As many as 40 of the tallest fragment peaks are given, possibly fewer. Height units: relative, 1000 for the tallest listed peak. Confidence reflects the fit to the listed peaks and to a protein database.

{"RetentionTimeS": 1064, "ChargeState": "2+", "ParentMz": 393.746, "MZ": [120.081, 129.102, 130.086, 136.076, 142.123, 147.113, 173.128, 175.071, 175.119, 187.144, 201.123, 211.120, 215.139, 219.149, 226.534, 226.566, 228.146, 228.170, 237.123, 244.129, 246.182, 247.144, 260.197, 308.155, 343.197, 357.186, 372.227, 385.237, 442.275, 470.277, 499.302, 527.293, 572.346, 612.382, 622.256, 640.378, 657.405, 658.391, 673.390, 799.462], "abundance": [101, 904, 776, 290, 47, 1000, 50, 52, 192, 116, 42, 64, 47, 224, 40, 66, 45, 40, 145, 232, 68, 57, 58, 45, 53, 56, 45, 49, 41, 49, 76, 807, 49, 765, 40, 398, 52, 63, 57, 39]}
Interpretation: ARELGIK, probability 90% / ARELGLK, probability 10%
Leucine and isoleucine cannot be told apart here.
Modifications: none
Calculated monoisotopic mass: 785.4759 Da
Intensity explained: 69%
Cleavages seen: 5 of 6
Taxon: Fervidobacterium pennivorans
Measured neutral mass: 785.477 Da
Order not fixed by the main ion series: A1-R2
Peak identities, taking the likeliest candidate: 147.113 is y1, 260.197 is y2, 228.146 is b2, 357.186 is b3, 470.277 is b4, 527.293 is b5, 640.378 is b6, 129.102 is y1-H2O, 130.086 is y1-NH3, 211.120 is b2-NH3, 442.275 is a4, 499.302 is a5, 612.382 is a6

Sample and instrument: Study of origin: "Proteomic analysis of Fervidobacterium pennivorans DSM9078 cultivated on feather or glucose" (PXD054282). The sample was sourced from Fervidobacterium pennivorans DSM 9078. The protease used was trypsin. The instrument used was Orbitrap Exploris 480.